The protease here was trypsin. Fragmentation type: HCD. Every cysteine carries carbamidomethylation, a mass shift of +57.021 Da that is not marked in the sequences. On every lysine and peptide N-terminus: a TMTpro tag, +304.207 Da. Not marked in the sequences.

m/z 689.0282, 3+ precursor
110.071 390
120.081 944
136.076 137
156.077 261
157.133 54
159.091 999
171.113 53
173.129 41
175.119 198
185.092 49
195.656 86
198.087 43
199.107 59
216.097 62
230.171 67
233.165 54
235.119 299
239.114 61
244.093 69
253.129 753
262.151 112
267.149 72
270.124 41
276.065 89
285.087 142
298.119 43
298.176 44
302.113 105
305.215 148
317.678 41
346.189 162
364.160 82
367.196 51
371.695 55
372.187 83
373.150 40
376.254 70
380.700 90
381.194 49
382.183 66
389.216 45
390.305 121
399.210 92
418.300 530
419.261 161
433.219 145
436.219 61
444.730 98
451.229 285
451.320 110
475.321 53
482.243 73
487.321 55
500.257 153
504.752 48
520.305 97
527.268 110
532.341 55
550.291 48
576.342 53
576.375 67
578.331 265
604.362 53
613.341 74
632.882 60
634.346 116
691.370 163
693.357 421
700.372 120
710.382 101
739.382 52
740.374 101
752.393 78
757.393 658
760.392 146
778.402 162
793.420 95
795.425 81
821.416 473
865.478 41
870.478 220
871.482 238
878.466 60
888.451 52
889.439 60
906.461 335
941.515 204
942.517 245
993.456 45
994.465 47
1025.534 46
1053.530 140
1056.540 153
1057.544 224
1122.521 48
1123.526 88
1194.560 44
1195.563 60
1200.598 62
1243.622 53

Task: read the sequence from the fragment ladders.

The precursor appears at m/z 689.0282 with charge 3+; its neutral mass is 2064.063 Da.

y series, reading in from the C-terminus, initial value water plus a proton (19.018):
y1 156.077: +137.059 = H
y2 253.129: +97.052 = P
y4 451.229: +198.100 = a mass that would fit P + T
y 752.393: +301.164 = a gap, left open
y 865.478: +113.085 = L/I
Last y ion to MH+: 1199.59 = a gap, left open

b ladder, read from the N-terminal end, beginning with a proton (1.007):
b1 419.261: +418.254 = N with the terminal +304.21
b2 520.305: +101.044 = T
b3 634.346: +114.041 = N
b4 691.370: +57.024 = G
b5 778.402: +87.032 = S
b6 906.461: +128.059 = Q
b7 1053.530: +147.069 = F
b8 1200.598: +147.068 = F

Result: NTNGSQFFL[301.164][198.100]PH, incomplete where a mass is shown. L is written for L/I.

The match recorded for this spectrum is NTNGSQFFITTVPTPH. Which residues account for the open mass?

TTV accounts for the 301.164 gap (calc. 301.164).
PT accounts for the 198.100 gap (calc. 198.100).
Calculated mass 2064.060 Da; observed 2064.063 Da.

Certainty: confident, 99%
Peak labels: 120.08 [imm F], 253.13 [y2], 110.07 [imm H], 906.46 [b6], 235.12 [y2-H2O], 451.23 [y4], 156.08 [y1], 691.37 [b4], 778.40 [b5], 419.26 [b1], 305.22 [tag ion], 760.39 [b5-H2O], 433.22 [y4-H2O], 1053.53 [b7], 634.35 [b3], 520.31 [b2], 752.39 [y7], 1200.60 [b8], 878.47 [a6], 889.44 [b6-NH3], 888.45 [b6-H2O], 1025.53 [a7], 298.18 [internal-TVP], 865.48 [y8]